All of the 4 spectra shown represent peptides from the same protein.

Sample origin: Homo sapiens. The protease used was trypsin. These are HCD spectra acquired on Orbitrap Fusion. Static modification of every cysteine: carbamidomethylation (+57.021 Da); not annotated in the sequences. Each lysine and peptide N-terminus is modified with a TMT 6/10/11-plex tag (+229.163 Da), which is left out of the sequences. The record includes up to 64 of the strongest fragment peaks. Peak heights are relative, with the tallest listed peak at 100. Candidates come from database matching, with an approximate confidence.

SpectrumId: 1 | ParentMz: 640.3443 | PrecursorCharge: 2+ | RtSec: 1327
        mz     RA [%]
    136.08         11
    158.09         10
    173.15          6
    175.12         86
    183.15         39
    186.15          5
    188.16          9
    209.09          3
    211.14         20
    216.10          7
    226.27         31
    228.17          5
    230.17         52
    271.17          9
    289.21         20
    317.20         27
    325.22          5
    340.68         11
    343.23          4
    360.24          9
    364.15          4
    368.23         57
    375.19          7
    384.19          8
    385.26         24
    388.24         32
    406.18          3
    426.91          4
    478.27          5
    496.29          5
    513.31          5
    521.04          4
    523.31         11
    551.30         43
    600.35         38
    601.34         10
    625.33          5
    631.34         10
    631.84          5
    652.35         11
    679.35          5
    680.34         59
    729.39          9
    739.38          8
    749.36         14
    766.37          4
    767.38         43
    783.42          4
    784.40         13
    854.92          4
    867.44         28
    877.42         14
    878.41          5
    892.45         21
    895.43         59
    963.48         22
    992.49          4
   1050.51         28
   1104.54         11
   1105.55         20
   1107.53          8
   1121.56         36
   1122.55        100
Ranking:
1. SAYESQPIR, 99%
Assignments: 136.08 -> imm Y | 158.09 -> y1-NH3 | 175.12 -> y1 | 183.15 -> int. PI-CO | 211.14 -> int. PI | 216.10 -> int. SQ | 230.17 -> whole tag | 271.17 -> y2-NH3 | 289.21 -> a1 | 317.20 -> b1 | 360.24 -> a2 | 364.15 -> int. AYE | 368.23 -> y3-NH3 | 385.26 -> y3 | 388.24 -> b2 | 513.31 -> y4 | 523.31 -> a3 | 551.30 -> b3 | 600.35 -> y5 | 631.34 -> parent-H2O(2+) | 631.84 -> parent-NH3(2+) | 652.35 -> a4 | 680.34 -> b4 | 729.39 -> y6 | 739.38 -> a5 | 749.36 -> b5-H2O | 767.38 -> b5 | 867.44 -> a6 | 877.42 -> b6-H2O | 878.41 -> b6-NH3 | 892.45 -> y7 | 895.43 -> b6 | 963.48 -> y8 | 992.49 -> b7

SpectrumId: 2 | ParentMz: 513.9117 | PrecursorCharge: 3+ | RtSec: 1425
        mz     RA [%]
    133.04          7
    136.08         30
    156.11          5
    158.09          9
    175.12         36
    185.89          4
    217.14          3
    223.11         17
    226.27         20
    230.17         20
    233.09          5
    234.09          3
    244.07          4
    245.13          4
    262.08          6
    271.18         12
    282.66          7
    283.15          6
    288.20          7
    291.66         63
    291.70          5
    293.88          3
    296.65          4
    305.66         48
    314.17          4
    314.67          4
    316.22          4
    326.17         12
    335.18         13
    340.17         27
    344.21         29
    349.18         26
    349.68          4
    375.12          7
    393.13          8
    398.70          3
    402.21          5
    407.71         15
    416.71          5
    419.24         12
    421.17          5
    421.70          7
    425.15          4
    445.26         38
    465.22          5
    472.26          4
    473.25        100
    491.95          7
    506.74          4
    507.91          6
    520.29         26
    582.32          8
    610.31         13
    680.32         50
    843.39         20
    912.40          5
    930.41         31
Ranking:
1. NEHSYCTMIR, 99%
Assignments: 133.04 -> imm C(cam) | 136.08 -> imm Y | 158.09 -> y1-NH3 | 175.12 -> y1 | 217.14 -> int. MI-CO | 230.17 -> whole tag | 233.09 -> int. TM | 244.07 -> int. CT-H2O | 245.13 -> int. MI | 262.08 -> int. CT | 271.18 -> y2-NH3 | 288.20 -> y2 | 296.65 -> b3-H2O(2+) | 305.66 -> b3(2+) | 316.22 -> a1 | 340.17 -> b4-H2O(2+) | 344.21 -> b1 | 349.18 -> b4(2+) | 402.21 -> y3-NH3 | 419.24 -> y3 | 421.70 -> b5-H2O(2+) | 445.26 -> a2 | 473.25 -> b2 | 507.91 -> parent-H2O(3+) | 520.29 -> y4 | 582.32 -> a3 | 610.31 -> b3 | 680.32 -> y5 | 843.39 -> y6 | 912.40 -> y7-H2O | 930.41 -> y7

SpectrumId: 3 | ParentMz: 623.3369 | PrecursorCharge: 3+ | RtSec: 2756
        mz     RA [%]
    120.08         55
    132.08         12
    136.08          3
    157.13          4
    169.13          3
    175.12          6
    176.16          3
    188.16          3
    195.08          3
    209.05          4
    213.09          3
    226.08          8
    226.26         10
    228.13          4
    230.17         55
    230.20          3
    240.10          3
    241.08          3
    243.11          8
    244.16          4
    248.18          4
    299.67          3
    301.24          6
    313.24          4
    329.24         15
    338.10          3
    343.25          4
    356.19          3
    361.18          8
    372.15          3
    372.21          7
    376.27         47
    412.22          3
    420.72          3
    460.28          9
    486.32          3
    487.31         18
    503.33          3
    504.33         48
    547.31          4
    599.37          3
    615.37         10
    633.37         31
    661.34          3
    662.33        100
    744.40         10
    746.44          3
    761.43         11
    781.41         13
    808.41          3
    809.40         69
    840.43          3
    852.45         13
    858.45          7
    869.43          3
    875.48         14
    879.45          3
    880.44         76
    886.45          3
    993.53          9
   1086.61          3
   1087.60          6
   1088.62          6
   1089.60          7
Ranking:
1. VMSDFAINQEQK, 99%
Assignments: 120.08 -> imm F | 228.13 -> int. IN | 230.17 -> whole tag | 243.11 -> int. NQ | 244.16 -> y2-NH3(2+) | 301.24 -> a1 | 329.24 -> b1 | 372.21 -> y4-H2O(2+) | 376.27 -> y1 | 460.28 -> b2 | 486.32 -> y2-H2O | 487.31 -> y2-NH3 | 504.33 -> y2 | 547.31 -> b3 | 615.37 -> y3-H2O | 633.37 -> y3 | 662.33 -> b4 | 744.40 -> y4-NH3 | 761.43 -> y4 | 781.41 -> a5 | 809.40 -> b5 | 852.45 -> a6 | 858.45 -> y5-NH3 | 875.48 -> y5 | 880.44 -> b6 | 993.53 -> b7

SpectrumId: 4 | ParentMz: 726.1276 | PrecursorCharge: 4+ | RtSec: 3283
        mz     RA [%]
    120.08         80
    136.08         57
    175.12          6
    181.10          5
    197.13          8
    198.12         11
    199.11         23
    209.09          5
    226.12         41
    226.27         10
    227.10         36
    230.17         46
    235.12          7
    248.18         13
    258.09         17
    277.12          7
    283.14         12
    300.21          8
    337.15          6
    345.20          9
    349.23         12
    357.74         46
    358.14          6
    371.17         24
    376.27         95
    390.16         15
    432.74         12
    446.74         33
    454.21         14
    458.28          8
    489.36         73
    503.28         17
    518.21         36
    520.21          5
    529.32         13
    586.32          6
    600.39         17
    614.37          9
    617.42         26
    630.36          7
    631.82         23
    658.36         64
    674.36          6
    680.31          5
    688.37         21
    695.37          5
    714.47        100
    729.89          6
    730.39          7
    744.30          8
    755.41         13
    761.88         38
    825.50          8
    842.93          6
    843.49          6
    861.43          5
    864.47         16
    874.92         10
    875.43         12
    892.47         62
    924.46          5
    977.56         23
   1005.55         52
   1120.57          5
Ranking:
1. DIAEPHIPCLM(+15.99)PEYFEPQIK, 99%
Assignments: 120.08 -> imm F | 136.08 -> imm Y | 198.12 -> int. PQ-CO | 199.11 -> int. EP-CO | 209.09 -> int. EP-H2O | 226.12 -> int. PQ | 227.10 -> int. EP | 230.17 -> whole tag | 235.12 -> int. PH | 258.09 -> int. PC | 277.12 -> int. FE | 345.20 -> b1 | 349.23 -> y4-NH3(2+) | 357.74 -> y4(2+) | 371.17 -> int. IPC | 376.27 -> y1 | 390.16 -> int. PEY | 446.74 -> b6(2+) | 458.28 -> b2 | 489.36 -> y2 | 503.28 -> b7(2+) | 518.21 -> int. PCLM(+15.99) | 529.32 -> b3 | 600.39 -> y3-NH3 | 617.42 -> y3 | 630.36 -> a4 | 631.82 -> b9(2+) | 658.36 -> b4 | 688.37 -> b10(2+) | 714.47 -> y4 | 744.30 -> int. PCLM(+15.99)PE | 755.41 -> b5 | 761.88 -> b11(2+) | 825.50 -> y5-H2O | 864.47 -> a6 | 874.92 -> b13(2+) | 875.43 -> b13(2+) iso1 | 892.47 -> b6 | 977.56 -> a7 | 1005.55 -> b7

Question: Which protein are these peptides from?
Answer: Small ribosomal subunit protein mS39 (PTCD3, Q96EY7).

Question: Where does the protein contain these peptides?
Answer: DIAEPHIPCLMPEYFEPQIK (131-150), NEHSYCTMIR (255-264), SAYESQPIR (557-565), VMSDFAINQEQK (649-660).

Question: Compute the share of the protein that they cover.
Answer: Sequence coverage is 7% (51 of 689 residues).